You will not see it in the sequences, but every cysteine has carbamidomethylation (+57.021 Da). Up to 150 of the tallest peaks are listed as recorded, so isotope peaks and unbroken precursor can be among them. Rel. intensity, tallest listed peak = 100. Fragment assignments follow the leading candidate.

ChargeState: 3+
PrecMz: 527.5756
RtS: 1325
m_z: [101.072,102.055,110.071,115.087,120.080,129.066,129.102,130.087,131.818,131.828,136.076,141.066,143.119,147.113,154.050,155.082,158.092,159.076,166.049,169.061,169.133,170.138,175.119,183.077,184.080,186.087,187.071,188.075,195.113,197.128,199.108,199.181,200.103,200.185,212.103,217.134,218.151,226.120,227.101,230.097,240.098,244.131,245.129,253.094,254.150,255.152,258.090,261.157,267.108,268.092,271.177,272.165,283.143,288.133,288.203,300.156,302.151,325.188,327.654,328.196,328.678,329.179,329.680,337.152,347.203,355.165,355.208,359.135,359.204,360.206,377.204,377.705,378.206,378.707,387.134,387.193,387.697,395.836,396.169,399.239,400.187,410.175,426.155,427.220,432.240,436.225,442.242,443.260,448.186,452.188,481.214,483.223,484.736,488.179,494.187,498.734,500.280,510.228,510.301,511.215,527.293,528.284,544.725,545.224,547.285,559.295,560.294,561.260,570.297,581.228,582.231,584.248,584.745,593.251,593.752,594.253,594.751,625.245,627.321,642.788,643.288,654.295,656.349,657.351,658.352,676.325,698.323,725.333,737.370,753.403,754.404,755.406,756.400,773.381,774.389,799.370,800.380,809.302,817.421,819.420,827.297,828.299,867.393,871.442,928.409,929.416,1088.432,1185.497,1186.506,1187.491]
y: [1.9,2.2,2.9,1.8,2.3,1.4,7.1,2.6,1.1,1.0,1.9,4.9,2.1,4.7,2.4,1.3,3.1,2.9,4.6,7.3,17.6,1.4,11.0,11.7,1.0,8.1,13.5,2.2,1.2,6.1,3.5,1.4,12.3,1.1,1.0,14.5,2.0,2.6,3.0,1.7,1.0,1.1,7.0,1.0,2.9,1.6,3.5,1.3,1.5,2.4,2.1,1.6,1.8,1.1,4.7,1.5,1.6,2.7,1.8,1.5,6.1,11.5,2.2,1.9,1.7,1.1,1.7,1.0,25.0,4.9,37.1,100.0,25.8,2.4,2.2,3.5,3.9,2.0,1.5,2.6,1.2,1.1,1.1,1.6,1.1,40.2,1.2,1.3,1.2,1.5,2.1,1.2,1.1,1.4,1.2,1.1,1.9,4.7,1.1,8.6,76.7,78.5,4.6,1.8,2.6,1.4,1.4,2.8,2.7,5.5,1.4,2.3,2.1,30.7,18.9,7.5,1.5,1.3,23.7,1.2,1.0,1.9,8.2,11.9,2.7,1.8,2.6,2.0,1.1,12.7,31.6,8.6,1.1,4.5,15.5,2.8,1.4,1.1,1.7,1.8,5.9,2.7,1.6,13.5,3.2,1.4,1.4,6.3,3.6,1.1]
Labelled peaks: immonium Q at 101.072; immonium E at 102.055; immonium H at 110.071; y1-NH3 at 158.092; y1 at 175.119; b2-NH3 at 183.077; b2-NH3 isotope at 184.080; b2 at 200.103; y3 at 359.204; y3 isotope at 360.206; y7++ at 400.187; y9++ at 544.725; y9++ isotope at 545.224; y5 at 561.260; y10-H2O++ at 584.248; y10-H2O++ isotope at 584.745; y10++ at 593.251; y10++ isotope at 593.752; y10++ 2nd isotope at 594.253; y10++ 3rd isotope at 594.751; y11++ at 642.788; y11++ isotope at 643.288; y6 at 698.323; y7 at 799.370; y7 isotope at 800.380; y8 at 928.409; y8 isotope at 929.416; y9 at 1088.432; y10 at 1185.497; y10 isotope at 1186.506
Peptide candidates:
1) AQPVPCETHSDPSR (99%)
Modified residues: only the fixed ones
Error: +0.0 ppm
Share of listed intensity explained: 18%
Bonds covered: 10 of 13
Species: Homo sapiens
Observed mass: 1579.705 Da
Looks chimeric with: EGIPPQQQR (2+, m/z 526.78): b2 at 187.071; b3 at 300.156; y4 at 559.295; y5 at 656.349; y6 at 753.403

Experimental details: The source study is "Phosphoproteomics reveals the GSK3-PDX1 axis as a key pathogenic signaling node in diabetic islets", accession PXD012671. The study's record names Homo sapiens and Mus musculus. Conditions of this sample: material: pancreatic islets. The protease used was trypsin. Instrument: Q Exactive; fragmentation: HCD.